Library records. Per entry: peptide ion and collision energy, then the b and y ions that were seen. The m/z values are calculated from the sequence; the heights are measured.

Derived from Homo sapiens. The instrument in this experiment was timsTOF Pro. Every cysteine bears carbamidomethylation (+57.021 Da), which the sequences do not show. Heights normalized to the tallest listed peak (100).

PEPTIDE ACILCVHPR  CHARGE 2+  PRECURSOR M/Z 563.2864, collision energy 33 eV
#1 232.075  32 b2
#2 272.172  20 y2
#3 345.159  21 b3
#4 409.231  46 y3
#5 458.243  17 b4
#6 508.299  29 y4
#7 618.274  17 b5
#8 668.330  100 y5
#9 781.414  66 y6
#10 854.401  9 b7
#11 894.498  27 y7

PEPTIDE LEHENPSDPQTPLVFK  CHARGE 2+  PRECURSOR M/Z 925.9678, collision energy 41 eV
#1 294.181  69 y2
#2 380.193  42 b3
#3 393.250  64 y3
#4 509.235  83 b4
#5 603.386  66 y5
#6 623.278  61 b5
#7 720.331  32 b6
#8 807.363  100 b7
#9 922.390  97 b8
#10 929.545  88 y8
#11 1044.572  26 y9
#12 1228.657  38 y11
#13 1248.549  21 b11
#14 1342.700  24 y12
#15 1471.743  38 y13
#16 1557.754  10 b14

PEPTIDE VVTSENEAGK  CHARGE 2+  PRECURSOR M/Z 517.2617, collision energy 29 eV
#1 199.144  68 b2
#2 518.257  87 y5
#3 630.309  41 b6
#4 647.299  43 y6
#5 734.332  60 y7
#6 835.379  100 y8
#7 934.448  53 y9

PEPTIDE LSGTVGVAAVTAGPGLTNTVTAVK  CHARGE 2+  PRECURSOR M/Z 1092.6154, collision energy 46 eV
#1 258.145  57 b3
#2 317.218  22 y3
#3 359.193  27 b4
#4 418.266  45 y4
#5 458.261  59 b5
#6 515.282  25 b6
#7 517.334  44 y5
#8 614.351  87 b7
#9 618.382  36 y6
#10 685.388  52 b8
#11 732.425  29 y7
#12 756.425  65 b9
#13 833.473  35 y8
#14 855.493  100 b10
#15 946.557  9 y9
#16 956.541  24 b11
#17 1003.578  79 y10
#18 1027.578  60 b12
#19 1084.600  62 b13
#20 1100.631  72 y11
#21 1157.652  46 y12
#22 1228.690  42 y13
#23 1329.737  12 y14
#24 1351.758  24 b16
#25 1428.806  12 y15
#26 1570.880  36 y17
#27 1669.948  22 y18

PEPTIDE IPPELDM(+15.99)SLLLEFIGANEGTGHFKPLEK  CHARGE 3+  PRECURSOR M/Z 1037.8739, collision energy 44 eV
#1 437.239  63 b4
#2 486.292  47 y4
#3 550.324  92 b5
#4 557.306  93 y10^2
#5 678.849  81 y12^2
#6 742.878  63 y14^2
#7 761.456  46 y6
#8 799.420  78 y15^2
#9 872.954  60 y16^2
#10 955.536  90 y8
#11 1012.502  12 b9
#12 1050.560  100 y19^2
#13 1150.618  12 y21^2
#14 1281.649  87 y23^2
#15 1338.191  27 y24^2
#16 1451.239  76 y26^2
#17 1484.749  13 y14
#18 1499.765  58 y27^2

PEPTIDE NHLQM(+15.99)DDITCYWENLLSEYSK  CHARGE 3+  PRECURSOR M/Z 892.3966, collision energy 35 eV
#1 234.145  8 y2
#2 365.193  13 b3
#3 378.161  15 b6^2
#4 397.208  35 y3
#5 435.674  14 b7^2
#6 492.216  28 b8^2
#7 493.252  16 b4
#8 526.251  42 y4
#9 542.740  26 b9^2
#10 613.283  100 y5
#11 622.755  22 b10^2
#12 634.812  16 y10^2
#13 640.287  11 b5
#14 704.287  21 b11^2
#15 716.343  36 y11^2
#16 726.367  48 y6
#17 755.314  12 b6
#18 796.359  14 y12^2
#19 797.327  19 b12^2
#20 839.451  14 y7
#21 846.882  33 y13^2
#22 861.848  15 b13^2
#23 870.341  29 b7
#24 903.424  11 y14^2
#25 918.869  19 b14^2
#26 953.494  25 y8
#27 975.411  25 b15^2
#28 983.425  29 b8
#29 1018.451  18 y16^2
#30 1031.953  14 b16^2
#31 1075.469  18 b17^2
#32 1082.536  19 y9
#33 1084.473  9 b9
#34 1139.991  29 b18^2
#35 1221.522  15 b19^2
#36 1244.503  12 b10
#37 1265.038  18 b20^2
#38 1268.616  13 y10
#39 1407.567  13 b11
#40 1431.679  4 y11
#41 1591.710  8 y12
#42 1593.646  3 b12

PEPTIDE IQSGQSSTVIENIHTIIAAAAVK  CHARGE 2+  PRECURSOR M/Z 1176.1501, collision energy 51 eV
#1 317.218  66 y3
#2 386.203  85 b4
#3 388.255  15 y4
#4 459.293  86 y5
#5 514.262  100 b5
#6 530.330  85 y6
#7 601.294  84 b6
#8 643.414  41 y7
#9 688.326  34 b7
#10 756.498  83 y8
#11 789.374  54 b8
#12 857.545  91 y9
#13 888.442  34 b9
#14 994.604  27 y10
#15 1001.526  79 b10
#16 1221.731  16 y12
#17 1244.612  12 b12
#18 1463.858  12 y14
#19 1494.755  75 b14
#20 1562.927  52 y15

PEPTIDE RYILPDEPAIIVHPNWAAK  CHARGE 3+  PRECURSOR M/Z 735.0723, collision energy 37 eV
#1 289.187  11 y3
#2 320.172  6 b2
#3 412.214  19 y7^2
#4 433.256  10 b3
#5 444.235  26 b7^2
#6 475.266  11 y4
#7 492.761  11 b8^2
#8 518.290  19 y9^2
#9 528.280  24 b9^2
#10 546.340  48 b4
#11 574.832  20 y10^2
#12 584.822  15 b10^2
#13 589.309  18 y5
#14 610.351  8 y11^2
#15 641.364  15 b11^2
#16 643.393  12 b5
#17 658.877  20 y12^2
#18 686.362  100 y6
#19 690.898  18 b12^2
#20 723.399  11 y13^2
#21 758.420  29 b6
#22 759.427  14 b13^2
#23 823.421  10 y7
#24 829.438  8 y15^2
#25 864.975  15 b15^2
#26 887.462  36 b7
#27 922.489  28 y8
#28 958.015  11 b16^2
#29 993.533  15 b17^2
#30 1029.052  9 b18^2
#31 1035.573  2 y9
#32 1055.552  12 b9
#33 1148.657  16 y10
#34 1168.636  6 b10
#35 1219.695  9 y11
#36 1281.720  10 b11
#37 1380.789  3 b12

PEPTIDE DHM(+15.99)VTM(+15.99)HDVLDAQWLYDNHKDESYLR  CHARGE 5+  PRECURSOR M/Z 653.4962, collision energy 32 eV
#1 253.093  51 b2
#2 400.129  37 b3
#3 442.673  82 b7^2
#4 451.266  27 y3
#5 499.197  51 b4
#6 500.187  65 b8^2
#7 524.265  27 y8^2
#8 538.298  27 y4
#9 549.721  39 b9^2
#10 581.286  28 y9^2
#11 600.245  24 b5
#12 606.263  71 b10^2
#13 638.799  43 y10^2
#14 663.776  100 b11^2
#15 667.341  60 y5
#16 699.295  37 b12^2
#17 720.331  55 y11^2
#18 747.280  61 b6
#19 763.324  67 b13^2
#20 776.873  44 y12^2
#21 782.368  57 y6
#22 856.364  35 b14^2
#23 869.913  37 y13^2
#24 884.339  7 b7
#25 910.463  31 y7
#26 999.366  29 b8
#27 1047.522  7 y8
#28 1211.518  15 b10
#29 1326.545  27 b11

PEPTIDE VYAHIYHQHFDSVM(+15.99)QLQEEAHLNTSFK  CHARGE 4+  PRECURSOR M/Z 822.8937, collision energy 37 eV
#1 263.139  18 b2
#2 459.246  69 y8^2
#3 471.235  29 b4
#4 482.261  53 y4
#5 575.283  42 b9^2
#6 584.319  38 b5
#7 588.288  93 y10^2
#8 652.318  39 y11^2
#9 706.331  73 b11^2
#10 709.388  18 y6
#11 747.382  36 b6
#12 772.889  57 y13^2
#13 846.447  42 y7
#14 917.484  46 y8
#15 936.928  22 b15^2
#16 993.470  46 b16^2
#17 996.970  100 y17^2
#18 1046.526  8 y9
#19 1122.021  35 b18^2
#20 1175.569  20 y10
#21 1222.060  8 b20^2
#22 1296.627  34 b10

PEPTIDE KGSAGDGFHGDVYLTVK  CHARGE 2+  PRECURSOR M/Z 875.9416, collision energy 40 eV
#1 347.229  74 y3
#2 460.313  49 y4
#3 516.241  100 b6
#4 573.263  8 b7
#5 623.376  29 y5
#6 720.331  26 b8
#7 894.493  8 y8
#8 1291.570  48 b13

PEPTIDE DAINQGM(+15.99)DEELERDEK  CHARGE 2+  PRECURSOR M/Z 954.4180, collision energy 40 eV
#1 276.155  100 y2
#2 300.155  39 b3
#3 391.182  21 y3
#4 414.198  77 b4
#5 542.257  47 b5
#6 547.283  32 y4
#7 599.278  19 b6
#8 676.326  56 y5
#9 746.314  43 b7
#10 789.410  31 y6
#11 918.453  25 y7
#12 1047.495  40 y8
#13 1162.522  17 y9
#14 1366.579  22 y11
#15 1494.638  49 y12
#16 1632.681  19 b14

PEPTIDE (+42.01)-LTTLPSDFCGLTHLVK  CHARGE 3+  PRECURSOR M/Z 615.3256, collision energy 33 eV
#1 246.181  52 y2
#2 358.197  66 b3
#3 359.265  76 y3
#4 464.258  53 y8^2
#5 471.281  41 b4
#6 496.324  46 y4
#7 537.792  44 y9^2
#8 568.334  39 b5
#9 595.305  40 y10^2
#10 597.372  53 y5
#11 638.821  45 y11^2
#12 687.348  100 y12^2
#13 710.456  39 y6
#14 743.890  22 y13^2
#15 767.477  56 y7
#16 770.393  22 b7
#17 927.508  43 y8
#18 1074.576  27 y9
#19 1189.603  26 y10
#20 1276.635  38 y11
#21 1373.688  13 y12